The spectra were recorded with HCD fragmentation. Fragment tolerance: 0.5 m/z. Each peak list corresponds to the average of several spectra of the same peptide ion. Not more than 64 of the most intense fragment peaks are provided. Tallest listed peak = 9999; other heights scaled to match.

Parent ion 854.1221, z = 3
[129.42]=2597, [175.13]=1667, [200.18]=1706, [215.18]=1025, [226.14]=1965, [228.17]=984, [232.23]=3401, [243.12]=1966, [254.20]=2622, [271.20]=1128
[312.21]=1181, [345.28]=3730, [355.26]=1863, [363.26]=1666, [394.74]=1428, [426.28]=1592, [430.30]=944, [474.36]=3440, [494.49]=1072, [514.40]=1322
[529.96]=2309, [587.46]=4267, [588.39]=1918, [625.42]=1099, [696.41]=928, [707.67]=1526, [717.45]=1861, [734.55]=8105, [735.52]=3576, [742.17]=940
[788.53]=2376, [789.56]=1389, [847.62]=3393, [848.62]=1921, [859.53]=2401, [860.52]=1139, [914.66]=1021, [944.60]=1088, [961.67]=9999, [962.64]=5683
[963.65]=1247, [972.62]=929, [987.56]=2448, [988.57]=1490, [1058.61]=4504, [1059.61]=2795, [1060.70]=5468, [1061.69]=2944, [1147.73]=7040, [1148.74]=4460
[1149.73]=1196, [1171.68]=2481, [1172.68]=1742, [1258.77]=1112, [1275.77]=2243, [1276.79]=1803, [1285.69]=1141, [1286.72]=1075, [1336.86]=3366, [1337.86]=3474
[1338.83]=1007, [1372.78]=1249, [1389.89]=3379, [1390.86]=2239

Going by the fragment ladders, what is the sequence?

The 3+ precursor at m/z 854.1221 corresponds to a neutral mass of 2559.344 Da.

y ions, from the C-terminus, starting at water plus a proton (19.018):
y1 175.13: +156.11 = R
y2 232.23: +57.10 = G
y3 345.28: +113.05 = L/I
y4 474.36: +129.08 = E
y5 587.46: +113.10 = L/I
y6 734.55: +147.09 = F
y7 847.62: +113.07 = L/I
y8 961.67: +114.05 = N
y9 1060.70: +99.03 = V
y10 1147.73: +87.03 = S
y11 1275.77: +128.04 = K/Q
y12 1389.89: +114.12 = N
Subtracting the last y ion from MH+: 1170.46 = an unassigned stretch

b-ion ladder, read starting at the N-terminus, from a single proton (1.007):
b(n) 363.26: +362.25 = an unassigned stretch
b(n) 717.45: +354.19 = an unassigned stretch
b(n) 788.53: +71.08 = A
b(n) 859.53: +71.00 = A
b(n) 1058.61: +199.08 = maybe A + K/Q; order not shown
b(n) 1171.68: +113.07 = L/I
b(n) 1285.69: +114.01 = N

These singly charged ions give only part of the sequence: (362.25 Da)(354.19 Da)AA(199.08 Da)LN(K/Q)SVNLFLELGR. I and L are not distinguished.

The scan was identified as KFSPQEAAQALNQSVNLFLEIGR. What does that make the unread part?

KFS accounts for the 362.25 gap (calc. 362.195).
PQE accounts for the 354.19 gap (calc. 354.154).
QA accounts for the 199.08 gap (calc. 199.096).
The whole peptide comes to 2559.345 Da, against 2559.344 measured.

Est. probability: 0.99
Ions assigned: {"175.13": "y1", "232.23": "y2", "345.28": "y3", "474.36": "y4", "587.46": "y5", "734.55": "y6", "847.62": "y7", "961.67": "y8", "1060.70": "y9", "1147.73": "y10", "1275.77": "y11", "1389.89": "y12", "363.26": "b3", "717.45": "b6", "788.53": "b7", "394.74": "b7++", "859.53": "b8", "430.30": "b8++", "494.49": "b9++", "1058.61": "b10", "529.96": "b10++", "1171.68": "b11", "1285.69": "b12", "707.67": "b13++", "215.18": "y2-NH3", "944.60": "y8-NH3", "1258.77": "y11-NH3", "1372.78": "y12-NH3", "742.17": "b14-H2O++", "987.56": "b9 or b18++", "735.52": "y6 13C", "789.56": "b7 13C", "848.62": "y7 13C", "860.52": "b8 13C", "962.64": "y8 13C", "1059.61": "b10 13C", "1061.69": "y9 13C", "1148.74": "y10 13C", "1172.68": "b11 13C", "1276.79": "y11 13C", "1286.72": "b12 13C", "1390.86": "y12 13C"}